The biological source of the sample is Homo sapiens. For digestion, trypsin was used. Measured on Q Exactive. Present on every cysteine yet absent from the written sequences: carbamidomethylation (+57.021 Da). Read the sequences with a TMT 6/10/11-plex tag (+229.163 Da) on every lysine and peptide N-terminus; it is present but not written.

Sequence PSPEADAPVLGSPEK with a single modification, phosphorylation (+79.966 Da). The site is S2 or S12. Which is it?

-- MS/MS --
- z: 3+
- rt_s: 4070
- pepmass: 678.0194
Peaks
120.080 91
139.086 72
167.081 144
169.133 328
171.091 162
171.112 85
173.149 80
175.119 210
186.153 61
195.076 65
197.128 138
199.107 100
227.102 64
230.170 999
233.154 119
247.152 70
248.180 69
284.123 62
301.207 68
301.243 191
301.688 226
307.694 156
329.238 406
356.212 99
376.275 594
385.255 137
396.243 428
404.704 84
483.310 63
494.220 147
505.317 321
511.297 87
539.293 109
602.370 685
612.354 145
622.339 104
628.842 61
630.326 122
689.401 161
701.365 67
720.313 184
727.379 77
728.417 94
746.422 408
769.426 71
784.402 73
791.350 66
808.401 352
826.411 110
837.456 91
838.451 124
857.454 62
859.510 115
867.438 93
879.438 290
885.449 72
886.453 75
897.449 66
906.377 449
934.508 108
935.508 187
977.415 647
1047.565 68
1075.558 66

Placement on S2 fits y(5)+ at 746.422, b(6)+ at 906.377 and b(7)+ at 977.415; placement on S12 does not. Assigned site S2: PS(ph)PEADAPVLGSPEK.

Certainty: 0.99
Labelled peaks: 169.133 int. PV-CO, 171.112 int. LG, 197.128 int. PV, 199.107 int. PE-CO, 227.102 int. PE, 230.170 tag ion, 284.123 int. DAP, 301.688 y(3)++, 376.275 y(1)+, 396.243 b(2)-H3PO4+, 494.220 b(2)+, 505.317 y(2)+, 602.370 y(3)+, 622.339 b(4)-H3PO4+, 689.401 y(4)+, 720.313 b(4)+, 728.417 y(5)-H2O+, 746.422 y(5)+, 791.350 b(5)+, 808.401 b(6)-H3PO4+, 859.510 y(6)+, 879.438 b(7)-H3PO4+, 906.377 b(6)+, 977.415 b(7)+, 1075.558 b(9)-H3PO4+